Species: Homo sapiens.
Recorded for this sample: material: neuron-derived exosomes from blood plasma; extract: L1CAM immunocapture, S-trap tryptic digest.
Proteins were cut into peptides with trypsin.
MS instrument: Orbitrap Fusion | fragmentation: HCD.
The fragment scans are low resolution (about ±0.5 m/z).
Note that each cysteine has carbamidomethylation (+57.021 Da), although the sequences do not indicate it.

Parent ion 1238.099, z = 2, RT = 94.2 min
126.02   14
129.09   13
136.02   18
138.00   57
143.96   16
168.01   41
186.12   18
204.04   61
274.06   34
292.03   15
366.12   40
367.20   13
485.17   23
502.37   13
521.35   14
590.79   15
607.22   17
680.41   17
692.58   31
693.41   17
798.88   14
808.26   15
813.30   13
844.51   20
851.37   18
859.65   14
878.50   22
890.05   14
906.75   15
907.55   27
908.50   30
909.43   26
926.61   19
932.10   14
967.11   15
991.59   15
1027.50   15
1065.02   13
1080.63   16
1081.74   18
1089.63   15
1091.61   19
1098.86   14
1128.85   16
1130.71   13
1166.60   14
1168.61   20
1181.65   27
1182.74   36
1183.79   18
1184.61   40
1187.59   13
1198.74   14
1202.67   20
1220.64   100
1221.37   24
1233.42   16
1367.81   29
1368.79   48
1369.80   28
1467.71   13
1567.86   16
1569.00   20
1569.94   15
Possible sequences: {"M(+15.99)SGDLSSNVTVSVTSSTISSNVASK via the M+1 peak": "65%", "M(+15.99)SGDLSSNVTVSVTSSTISSN(+0.98)VASK": "10%"}
The extra dalton could be deamidation or an isotope peak.
Precursor neutral mass: 2474.183 Da (M+1 peak)
Interpreted peaks for the first candidate: {"y7": 692.58, "y9": 906.75, "y11": 1080.63, "y12": 1181.65, "y14": 1367.81, "y16": 1567.86, "b3": 292.03, "b6": 607.22, "b8": 808.26, "b9": 907.55, "b16": 1569.00, "y1-H2O": 129.09, "b3-H2O": 274.06, "b5-H2O": 502.37, "b10-NH3": 991.59, "b11-H2O": 1089.63, "y7+i": 693.41, "b16+i": 1569.94}